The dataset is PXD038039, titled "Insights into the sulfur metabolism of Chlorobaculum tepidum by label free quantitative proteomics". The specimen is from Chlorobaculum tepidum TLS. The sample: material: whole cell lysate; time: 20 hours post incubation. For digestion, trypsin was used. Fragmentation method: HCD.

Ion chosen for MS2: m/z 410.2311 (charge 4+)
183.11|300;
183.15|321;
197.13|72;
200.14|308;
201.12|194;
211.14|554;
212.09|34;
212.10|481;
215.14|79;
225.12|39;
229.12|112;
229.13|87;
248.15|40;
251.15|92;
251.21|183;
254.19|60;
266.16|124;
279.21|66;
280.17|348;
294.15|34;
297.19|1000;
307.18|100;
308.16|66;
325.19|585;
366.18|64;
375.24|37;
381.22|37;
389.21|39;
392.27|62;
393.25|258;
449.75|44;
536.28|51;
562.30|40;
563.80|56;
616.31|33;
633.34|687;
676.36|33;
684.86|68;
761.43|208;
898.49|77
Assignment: GLVELDLHKPFVDR [0.99]
PTMs: none
Molecular formula: C75H120N20O21
Calculated monoisotopic mass: 1636.8937 Da
Intensity explained: 18%
Bonds covered: 7 of 13
Source protein: Isoleucine--tRNA ligase (ileS, Q8KFL5)
Protein positions: 518-531
Taxon: Chlorobaculum tepidum
Precursor neutral mass: 1636.895 Da
Stretches of unproven order: G1-V3, E4-L5, D6-L7, V12-R14
What each peak is: y3 389.21; y4 536.28; y5 633.34; y6 761.43; y6^2 381.22; y7 898.49; y7^2 449.75; y9^2 563.80; y11^2 684.86; y5-17 616.31